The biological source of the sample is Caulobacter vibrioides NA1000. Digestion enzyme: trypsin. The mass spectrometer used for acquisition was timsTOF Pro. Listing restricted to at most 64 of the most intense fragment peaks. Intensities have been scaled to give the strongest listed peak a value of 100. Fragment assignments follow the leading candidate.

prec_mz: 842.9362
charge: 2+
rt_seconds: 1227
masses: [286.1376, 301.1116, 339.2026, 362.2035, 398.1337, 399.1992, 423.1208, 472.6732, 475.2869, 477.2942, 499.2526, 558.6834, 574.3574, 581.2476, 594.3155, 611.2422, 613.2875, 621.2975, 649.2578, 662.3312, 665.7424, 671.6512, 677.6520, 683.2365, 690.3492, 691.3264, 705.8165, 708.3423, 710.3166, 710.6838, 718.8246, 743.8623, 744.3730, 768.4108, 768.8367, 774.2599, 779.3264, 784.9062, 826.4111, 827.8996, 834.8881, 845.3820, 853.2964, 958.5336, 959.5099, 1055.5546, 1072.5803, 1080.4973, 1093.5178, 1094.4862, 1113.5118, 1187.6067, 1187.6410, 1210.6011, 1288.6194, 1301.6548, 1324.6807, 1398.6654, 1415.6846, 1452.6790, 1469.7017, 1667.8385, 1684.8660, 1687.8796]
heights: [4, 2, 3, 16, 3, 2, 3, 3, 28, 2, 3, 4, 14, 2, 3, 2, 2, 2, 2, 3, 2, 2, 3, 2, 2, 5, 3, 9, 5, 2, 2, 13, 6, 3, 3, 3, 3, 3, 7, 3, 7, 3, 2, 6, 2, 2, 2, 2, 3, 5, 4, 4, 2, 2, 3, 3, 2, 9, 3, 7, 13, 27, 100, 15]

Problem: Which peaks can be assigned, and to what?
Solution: 362.2035: y4, 475.2869: y5, 574.3574: y6, 958.5336: y10, 1072.5803: y11, 1301.6548: y13, 1415.6846: y14, 708.3423: y14^2, 743.8623: y15^2, 499.2526: b5, 613.2875: b6, 1210.6011: b12, 1055.5546: y11-NH3, 1398.6654: y14-NH3, 1469.7017: y15-NH3, 710.3166: b7-NH3, 1093.5178: b11-H2O, 1094.4862: b11-NH3, 1684.8660: parent

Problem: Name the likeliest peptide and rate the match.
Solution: VVANDNNNGNVVISGAK (very strong)

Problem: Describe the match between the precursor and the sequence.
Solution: Calc. m/z 842.9343, error +2.3 ppm.